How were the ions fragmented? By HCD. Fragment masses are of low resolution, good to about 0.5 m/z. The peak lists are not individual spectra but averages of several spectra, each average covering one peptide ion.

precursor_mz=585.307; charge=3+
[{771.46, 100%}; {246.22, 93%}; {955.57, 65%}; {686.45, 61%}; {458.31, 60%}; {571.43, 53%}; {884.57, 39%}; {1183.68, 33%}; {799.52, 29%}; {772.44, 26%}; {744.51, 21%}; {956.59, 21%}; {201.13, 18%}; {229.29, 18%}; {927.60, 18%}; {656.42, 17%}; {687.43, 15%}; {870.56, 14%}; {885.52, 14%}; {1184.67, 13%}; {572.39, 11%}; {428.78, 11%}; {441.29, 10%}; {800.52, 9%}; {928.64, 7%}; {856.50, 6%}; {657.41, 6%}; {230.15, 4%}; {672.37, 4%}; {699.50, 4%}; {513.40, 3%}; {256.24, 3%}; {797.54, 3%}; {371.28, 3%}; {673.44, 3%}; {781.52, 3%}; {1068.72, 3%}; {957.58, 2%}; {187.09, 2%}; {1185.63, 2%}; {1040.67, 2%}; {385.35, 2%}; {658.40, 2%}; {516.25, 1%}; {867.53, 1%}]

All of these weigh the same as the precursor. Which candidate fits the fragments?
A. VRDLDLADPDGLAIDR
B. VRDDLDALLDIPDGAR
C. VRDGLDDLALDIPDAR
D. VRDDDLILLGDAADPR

Candidate C: VRDGLDDLALDIPDAR. The number of matched b and y ions is 4 for A, 6 for B, 15 for C and 6 for D.

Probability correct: 99%
Ion assignments: 229.29 y2-NH3 | 246.22 y2 | 256.24 b2 | 371.28 b3 | 441.29 y4-NH3 | 458.31 y4 | 513.40 a5 | 571.43 y5 | 572.39 y5 13C | 656.42 b6 | 657.41 b6 13C | 686.45 y6 | 687.43 y6 13C | 771.46 b7 | 772.44 b7 13C | 799.52 y7 | 800.52 y7 13C | 867.53 b8-NH3 | 870.56 y8 | 884.57 b8 | 885.52 b8 13C | 927.60 a9 | 955.57 b9 | 956.59 b9 13C | 1068.72 b10 | 1183.68 b11 | 1184.67 b11 13C